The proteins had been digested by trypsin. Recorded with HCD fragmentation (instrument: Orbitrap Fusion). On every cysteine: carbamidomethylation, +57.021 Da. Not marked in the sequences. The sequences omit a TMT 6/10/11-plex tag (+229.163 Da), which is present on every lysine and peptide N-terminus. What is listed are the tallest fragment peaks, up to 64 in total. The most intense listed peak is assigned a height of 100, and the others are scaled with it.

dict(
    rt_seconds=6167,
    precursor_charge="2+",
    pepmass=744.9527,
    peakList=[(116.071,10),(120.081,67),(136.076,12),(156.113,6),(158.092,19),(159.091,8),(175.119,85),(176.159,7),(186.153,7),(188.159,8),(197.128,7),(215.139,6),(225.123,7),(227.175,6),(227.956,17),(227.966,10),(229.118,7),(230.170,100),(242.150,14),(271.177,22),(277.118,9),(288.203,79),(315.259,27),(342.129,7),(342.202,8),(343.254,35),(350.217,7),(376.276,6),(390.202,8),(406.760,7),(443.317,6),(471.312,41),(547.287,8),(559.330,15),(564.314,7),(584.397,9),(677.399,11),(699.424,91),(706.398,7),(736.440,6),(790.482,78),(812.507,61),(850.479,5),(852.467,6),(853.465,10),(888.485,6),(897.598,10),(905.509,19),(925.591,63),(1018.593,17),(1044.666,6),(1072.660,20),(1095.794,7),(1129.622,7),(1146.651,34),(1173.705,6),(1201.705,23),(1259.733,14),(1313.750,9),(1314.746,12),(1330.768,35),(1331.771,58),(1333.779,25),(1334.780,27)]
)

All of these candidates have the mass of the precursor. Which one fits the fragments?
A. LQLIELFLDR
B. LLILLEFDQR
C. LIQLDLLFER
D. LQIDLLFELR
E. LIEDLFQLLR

D, peptide LQIDLLFELR. How many b and y ions match? 7 for A, 3 for B, 9 for C, 16 for D and 5 for E.

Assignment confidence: confident
Peak annotations: Imm-F = 120.08, y1-NH3 = 158.09, y1 = 175.12, LL internal = 227.18, ID internal = 229.12, cleaved tag = 230.17, QI internal = 242.15, y2-NH3 = 271.18, FE internal = 277.12, y2 = 288.20, a1 = 315.26, IDL internal = 342.20, b1 = 343.25, LFE internal = 390.20, a2 = 443.32, b2 = 471.31, y4-NH3 = 547.29, y4 = 564.31, b3 = 584.40, y5 = 677.40, b4 = 699.42, precursor-NH3^2 = 736.44, y6 = 790.48, b5 = 812.51, y7-NH3 = 888.49, a6 = 897.60, y7 = 905.51, b6 = 925.59, y8 = 1018.59, a7 = 1044.67, b7 = 1072.66, y9-NH3 = 1129.62, y9 = 1146.65, a8 = 1173.71, b8 = 1201.71